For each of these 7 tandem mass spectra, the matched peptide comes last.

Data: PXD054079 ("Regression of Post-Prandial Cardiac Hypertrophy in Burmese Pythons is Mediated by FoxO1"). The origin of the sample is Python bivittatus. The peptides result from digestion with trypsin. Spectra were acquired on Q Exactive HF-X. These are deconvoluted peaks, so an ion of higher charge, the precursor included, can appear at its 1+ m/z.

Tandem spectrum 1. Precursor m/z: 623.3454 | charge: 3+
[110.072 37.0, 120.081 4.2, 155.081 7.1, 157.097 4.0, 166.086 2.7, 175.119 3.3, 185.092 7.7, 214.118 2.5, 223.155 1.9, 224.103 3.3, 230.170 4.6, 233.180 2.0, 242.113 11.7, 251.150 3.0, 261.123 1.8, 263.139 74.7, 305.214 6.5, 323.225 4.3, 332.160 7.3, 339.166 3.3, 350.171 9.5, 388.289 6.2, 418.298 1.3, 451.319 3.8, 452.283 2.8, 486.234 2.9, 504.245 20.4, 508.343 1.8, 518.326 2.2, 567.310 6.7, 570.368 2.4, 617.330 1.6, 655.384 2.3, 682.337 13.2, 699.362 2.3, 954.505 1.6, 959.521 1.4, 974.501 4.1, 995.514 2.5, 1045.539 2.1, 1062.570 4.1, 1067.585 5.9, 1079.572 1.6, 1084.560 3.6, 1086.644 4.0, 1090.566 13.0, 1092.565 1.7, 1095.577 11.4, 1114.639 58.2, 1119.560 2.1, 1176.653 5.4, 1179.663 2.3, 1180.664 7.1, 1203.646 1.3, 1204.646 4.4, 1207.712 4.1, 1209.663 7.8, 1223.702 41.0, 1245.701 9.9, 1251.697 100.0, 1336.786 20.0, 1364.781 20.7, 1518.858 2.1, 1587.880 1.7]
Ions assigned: 166.086 y1 +F, 263.139 y2 +P, 350.171 y3 +S, 504.245 y5 +PG, 617.330 y6 +I, 452.283 b1 +[+304.2071]-F, 567.310 b2 +D, 682.337 b3 +D, 1114.639 b4 +K[+304.2071], 1251.697 b5 +H, 1364.781 b6 +I, 1518.858 b8 +PG, 332.160 y3-H2O, 486.234 y5-H2O, 1587.880 b9-H2O, 1086.644 a4, 1223.702 a5, 1336.786 a6, 155.081 int PG, 157.097 int SP-CO, 185.092 int SP, 223.155 int HI-CO, 224.103 int PGS-H2O, 242.113 int PGS, 251.150 int HI, 339.166 int PGSP, 570.368 int K[+304.2071]H, 110.072 immonium H, 120.081 immonium F, 305.214 whole tag
Hits: {"[+304.2071]-FDDK[+304.2071]HIPGSPF": 0.99}
Matched intensity: 78%
Cleavages seen: 9 of 10
Protein match: Filamin-C (FLNC, A0A9F5IMK9)

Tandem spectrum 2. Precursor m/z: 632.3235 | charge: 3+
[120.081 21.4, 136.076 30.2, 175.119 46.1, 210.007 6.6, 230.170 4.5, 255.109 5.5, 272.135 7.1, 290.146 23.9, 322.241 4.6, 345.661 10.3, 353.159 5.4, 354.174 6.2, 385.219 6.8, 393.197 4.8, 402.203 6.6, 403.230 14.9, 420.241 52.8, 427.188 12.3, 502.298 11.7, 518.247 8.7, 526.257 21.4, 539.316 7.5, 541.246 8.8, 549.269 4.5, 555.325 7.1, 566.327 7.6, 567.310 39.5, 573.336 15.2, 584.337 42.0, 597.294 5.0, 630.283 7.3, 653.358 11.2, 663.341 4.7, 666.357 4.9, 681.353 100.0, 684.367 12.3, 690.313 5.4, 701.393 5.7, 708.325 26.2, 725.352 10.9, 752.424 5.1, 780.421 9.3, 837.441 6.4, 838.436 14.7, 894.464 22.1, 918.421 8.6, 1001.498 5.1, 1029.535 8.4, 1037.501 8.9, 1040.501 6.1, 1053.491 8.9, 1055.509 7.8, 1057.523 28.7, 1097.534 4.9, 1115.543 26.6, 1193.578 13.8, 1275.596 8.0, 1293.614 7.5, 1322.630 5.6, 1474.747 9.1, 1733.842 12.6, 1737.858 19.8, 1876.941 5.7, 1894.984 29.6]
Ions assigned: 175.119 y1 +R, 427.188 y3 +LD[+23.9581], 526.257 y4 +V, 597.294 y5 +A, 725.352 y6 +Q, 838.436 y7 +I, 1001.498 y8 +Y, 1115.543 y10 +GG, 420.241 b1 +[+304.2071]-D, 567.310 b2 +F, 681.353 b3 +N, 780.421 b4 +V, 837.441 b5 +G, 894.464 b6 +G, 1057.523 b7 +Y, 290.146 y5-H2O(2+), 708.325 y6-NH3, 354.174 y6-H2O(2+), 1097.534 y10-H2O, 549.269 y10-H2O(2+), 663.341 b3-H2O, 1040.501 b7-NH3, 539.316 a2, 653.358 a3, 752.424 a4, 1029.535 a7, 120.081 immonium F, 136.076 immonium Y
Hits: {"[+304.2071]-DFNVGGYIQAVLDR with an aluminium ion in place of three protons (+23.958 Da); the site is not settled": 0.90}

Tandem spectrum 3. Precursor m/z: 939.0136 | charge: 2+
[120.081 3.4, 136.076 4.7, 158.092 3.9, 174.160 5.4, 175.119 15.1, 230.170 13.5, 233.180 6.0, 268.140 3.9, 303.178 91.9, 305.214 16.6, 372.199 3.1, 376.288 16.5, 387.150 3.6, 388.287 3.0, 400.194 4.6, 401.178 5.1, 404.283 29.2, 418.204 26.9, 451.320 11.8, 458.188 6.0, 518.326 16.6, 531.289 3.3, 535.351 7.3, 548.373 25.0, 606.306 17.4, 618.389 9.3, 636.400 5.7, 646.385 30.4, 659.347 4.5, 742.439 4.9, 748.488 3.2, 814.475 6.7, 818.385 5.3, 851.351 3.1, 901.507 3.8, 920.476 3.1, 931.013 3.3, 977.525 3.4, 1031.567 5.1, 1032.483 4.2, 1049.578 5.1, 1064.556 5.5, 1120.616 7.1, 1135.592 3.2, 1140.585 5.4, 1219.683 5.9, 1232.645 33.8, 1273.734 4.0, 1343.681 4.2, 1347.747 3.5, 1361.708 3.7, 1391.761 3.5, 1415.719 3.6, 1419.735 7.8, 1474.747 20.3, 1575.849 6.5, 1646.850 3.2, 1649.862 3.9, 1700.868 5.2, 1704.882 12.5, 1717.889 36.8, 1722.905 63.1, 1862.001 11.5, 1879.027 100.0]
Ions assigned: 175.119 y1 +R, 303.178 y3 +GA, 418.204 y4 +N[+0.9840], 531.289 y5 +L, 659.347 y6 +Q, 404.283 b1 +[+304.2071]-V, 518.326 b2 +N, 646.385 b3 +Q, 814.475 b5 +PA, 901.507 b6 +S, 158.092 y1-NH3, 400.194 y4-H2O, 401.178 y4-NH3, 376.288 a1, 618.389 a3, 120.081 immonium F, 305.214 whole tag
Hits: {"[+304.2071]-VNQPASFAVQLN[+0.9840]GAR": 0.99}
Matched intensity: 36%
Cleavages seen: 10 of 14
Protein match: Filamin-C (FLNC, A0A9F5IMK9)

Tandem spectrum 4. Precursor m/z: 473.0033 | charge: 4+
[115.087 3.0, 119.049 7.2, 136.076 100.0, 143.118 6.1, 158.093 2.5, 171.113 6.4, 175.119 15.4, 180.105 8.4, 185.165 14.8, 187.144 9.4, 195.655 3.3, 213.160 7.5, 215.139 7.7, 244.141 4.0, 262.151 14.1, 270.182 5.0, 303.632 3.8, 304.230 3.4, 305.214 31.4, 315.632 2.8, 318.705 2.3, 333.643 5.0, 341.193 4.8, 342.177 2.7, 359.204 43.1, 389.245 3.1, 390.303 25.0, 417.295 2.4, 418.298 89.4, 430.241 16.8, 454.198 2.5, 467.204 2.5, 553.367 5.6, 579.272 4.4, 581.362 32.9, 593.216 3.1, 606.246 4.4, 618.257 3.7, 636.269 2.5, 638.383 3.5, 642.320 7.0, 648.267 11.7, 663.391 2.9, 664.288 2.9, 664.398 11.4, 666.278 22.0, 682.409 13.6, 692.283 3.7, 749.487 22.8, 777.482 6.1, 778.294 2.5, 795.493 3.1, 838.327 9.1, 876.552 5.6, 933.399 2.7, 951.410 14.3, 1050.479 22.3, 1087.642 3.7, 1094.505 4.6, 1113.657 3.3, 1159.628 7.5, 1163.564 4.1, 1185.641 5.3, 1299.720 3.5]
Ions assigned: 175.119 y1 +R, 262.151 y2 +S, 359.204 y3 +P, 180.105 y3(2+), 430.241 y4 +A, 666.278 y6 +PD[+23.9581], 333.643 y6(2+), 1094.505 y10, 418.298 b1 +[+304.2071]-L, 581.362 b2 +Y, 682.409 b3 +T, 795.493 b4 +L, 158.093 y1-NH3, 244.141 y2-H2O, 341.193 y3-H2O, 342.177 y3-NH3, 648.267 y6-H2O, 664.398 b3-H2O, 777.482 b4-H2O, 876.552 b5-H2O, 390.303 a1, 553.367 a2, 185.165 int LV-CO, 187.144 int TL-CO, 213.160 int LV, 215.139 int TL, 136.076 immonium Y, 305.214 whole tag
Hits: {"[+304.2071]-LYTLVLTDPDAPSR + an aluminium ion in place of three protons (+23.958 Da) (site open)": 0.90}
Protein match: Phosphatidylethanolamine-binding protein 1 (PEBP1, A0A9F2RBR8)

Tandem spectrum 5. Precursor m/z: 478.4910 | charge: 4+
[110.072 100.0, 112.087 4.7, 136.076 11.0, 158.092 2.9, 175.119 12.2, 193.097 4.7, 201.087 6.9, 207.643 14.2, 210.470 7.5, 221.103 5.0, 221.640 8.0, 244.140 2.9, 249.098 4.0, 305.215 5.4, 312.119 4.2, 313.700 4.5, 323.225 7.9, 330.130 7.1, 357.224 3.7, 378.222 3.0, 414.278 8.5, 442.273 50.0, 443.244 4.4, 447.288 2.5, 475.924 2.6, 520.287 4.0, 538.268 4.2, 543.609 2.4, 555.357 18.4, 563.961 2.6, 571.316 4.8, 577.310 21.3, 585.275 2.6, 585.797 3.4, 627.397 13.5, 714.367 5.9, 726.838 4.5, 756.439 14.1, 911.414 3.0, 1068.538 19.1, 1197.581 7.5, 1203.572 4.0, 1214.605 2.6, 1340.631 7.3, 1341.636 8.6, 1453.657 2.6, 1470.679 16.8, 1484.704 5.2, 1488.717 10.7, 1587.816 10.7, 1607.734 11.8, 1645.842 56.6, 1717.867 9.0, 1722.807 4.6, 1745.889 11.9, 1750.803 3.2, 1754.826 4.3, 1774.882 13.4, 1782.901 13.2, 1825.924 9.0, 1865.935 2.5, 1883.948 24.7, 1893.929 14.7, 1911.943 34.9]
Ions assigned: 175.119 y1 +R, 244.140 y2 +S[-18.0106], 357.224 y3 +I, 520.287 y4 +Y, 577.310 y5 +G, 714.367 y6 +H, 1340.631 y11, 442.273 b1 +[+304.2071]-H, 221.640 b1(2+), 571.316 b2 +E, 1068.538 b6, 1197.581 b7 +E, 158.092 y1-NH3, 414.278 a1, 110.072 immonium H, 112.087 immonium R-NH3, 136.076 immonium Y, 305.215 whole tag, 1341.636 y11 iso1
Hits: {"[+304.2071]-HEERPDEHGYIS[-18.0106]R": 0.90}
Matched intensity: 41%
Cleavages seen: 9 of 12
Protein match: Heat shock protein beta-6 (HSPB6, A0A9F2QYC3)

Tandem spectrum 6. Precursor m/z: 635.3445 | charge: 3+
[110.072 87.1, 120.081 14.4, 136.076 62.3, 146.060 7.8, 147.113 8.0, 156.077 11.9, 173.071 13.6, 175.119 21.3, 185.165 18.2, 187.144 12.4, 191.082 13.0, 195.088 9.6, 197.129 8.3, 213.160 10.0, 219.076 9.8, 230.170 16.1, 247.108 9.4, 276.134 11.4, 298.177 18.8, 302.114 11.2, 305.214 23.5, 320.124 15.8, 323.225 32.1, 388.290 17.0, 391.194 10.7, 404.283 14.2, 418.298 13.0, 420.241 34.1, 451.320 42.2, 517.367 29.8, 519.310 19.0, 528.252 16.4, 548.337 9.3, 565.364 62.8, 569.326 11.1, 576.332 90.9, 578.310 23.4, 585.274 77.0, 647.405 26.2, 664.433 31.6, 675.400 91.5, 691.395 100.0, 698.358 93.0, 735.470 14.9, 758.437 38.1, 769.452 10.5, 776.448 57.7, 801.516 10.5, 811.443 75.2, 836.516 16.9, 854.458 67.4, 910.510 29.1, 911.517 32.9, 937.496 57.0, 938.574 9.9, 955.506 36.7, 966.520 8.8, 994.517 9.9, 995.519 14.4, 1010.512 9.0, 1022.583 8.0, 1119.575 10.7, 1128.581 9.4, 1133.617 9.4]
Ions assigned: 175.119 y1 +R, 391.194 y3 +SE, 528.252 y4 +H, 585.274 y5 +G, 698.358 y6 +L, 811.443 y7 +I, 910.510 y8 +V, 1128.581 y9 +W[+31.9898], 420.241 b1 +[+304.2071]-D, 519.310 b2 +V, 576.332 b3 +G, 675.400 b4 +V, 776.448 b5 +T, 994.517 b6 +W[+31.9898], 758.437 b5-H2O, 548.337 a3, 647.405 a4, 966.520 a6, 185.165 int VI-CO, 195.088 int GH, 213.160 int VI, 302.114 int TW[+31.9898]-H2O, 320.124 int TW[+31.9898], 110.072 immonium H, 305.214 whole tag, 911.517 y8 iso1
Hits: {"[+304.2071]-DVGVTW[+31.9898]VILGHSER": 0.90}
Matched intensity: 52%
Cleavages seen: 12 of 13
Protein match: Triosephosphate isomerase (TPI1, A0A9F2KUS9)

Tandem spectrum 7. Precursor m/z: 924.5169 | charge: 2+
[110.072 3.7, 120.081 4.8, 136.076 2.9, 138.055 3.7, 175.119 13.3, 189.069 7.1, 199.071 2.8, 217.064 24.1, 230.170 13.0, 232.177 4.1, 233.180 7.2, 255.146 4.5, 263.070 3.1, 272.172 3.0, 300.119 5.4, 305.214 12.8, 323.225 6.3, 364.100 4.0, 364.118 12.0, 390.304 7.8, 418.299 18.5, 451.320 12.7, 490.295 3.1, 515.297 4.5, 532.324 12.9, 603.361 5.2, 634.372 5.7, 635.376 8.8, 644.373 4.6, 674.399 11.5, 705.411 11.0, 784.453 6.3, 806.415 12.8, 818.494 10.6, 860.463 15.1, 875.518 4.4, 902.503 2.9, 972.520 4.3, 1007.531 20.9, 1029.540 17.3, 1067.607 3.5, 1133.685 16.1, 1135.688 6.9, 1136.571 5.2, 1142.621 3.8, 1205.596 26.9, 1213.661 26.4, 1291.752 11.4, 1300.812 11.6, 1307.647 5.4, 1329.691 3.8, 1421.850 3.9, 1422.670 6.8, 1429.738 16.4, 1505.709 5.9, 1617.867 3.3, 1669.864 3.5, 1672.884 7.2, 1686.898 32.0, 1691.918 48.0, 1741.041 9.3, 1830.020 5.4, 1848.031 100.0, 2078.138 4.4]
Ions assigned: 175.119 y1 +R, 272.172 y2 +P, 644.373 y6, 418.299 b1 +[+304.2071]-I, 634.372 b3 +TD, 705.411 b4 +A, 818.494 b5 +I, 875.518 b6 +G, 255.146 y2-NH3, 390.304 a1, 305.214 whole tag, 635.376 b3 iso1
Hits: {"[+304.2071]-ITDAIGPTETSIAPR selected as M+2": 0.90}
Matched intensity: 15%
Cleavages seen: 8 of 14
Protein match: BMP-2-inducible protein kinase isoform X2 (BMP2K, A0A9F2R123)